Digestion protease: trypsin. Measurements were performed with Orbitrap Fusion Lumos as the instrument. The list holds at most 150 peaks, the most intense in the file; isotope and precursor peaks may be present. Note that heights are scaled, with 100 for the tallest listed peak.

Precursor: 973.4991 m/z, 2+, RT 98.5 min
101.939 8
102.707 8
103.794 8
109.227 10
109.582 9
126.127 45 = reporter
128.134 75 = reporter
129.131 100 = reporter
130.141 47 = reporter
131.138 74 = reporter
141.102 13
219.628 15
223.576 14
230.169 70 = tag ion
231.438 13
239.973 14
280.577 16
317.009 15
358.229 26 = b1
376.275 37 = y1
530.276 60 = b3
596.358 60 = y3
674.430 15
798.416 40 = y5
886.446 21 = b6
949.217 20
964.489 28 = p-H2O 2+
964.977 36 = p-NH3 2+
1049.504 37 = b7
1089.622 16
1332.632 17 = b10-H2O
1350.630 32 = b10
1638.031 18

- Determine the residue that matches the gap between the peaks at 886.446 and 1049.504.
  The two peaks differ by 163.058; this matches tyrosine (Y), residue mass 163.063.

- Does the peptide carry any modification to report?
  Yes; a TMT 6/10/11-plex tag on the N-terminus and a TMT 6/10/11-plex tag on K13.

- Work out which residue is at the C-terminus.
  The residue is lysine (K).

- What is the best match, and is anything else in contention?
  (+229.16)-QGDLENYVSDGYK(+229.16)
Estimated confidence: 0.99
Close rivals: n/a

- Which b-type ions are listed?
  b1, b3, b6, b7 and b10.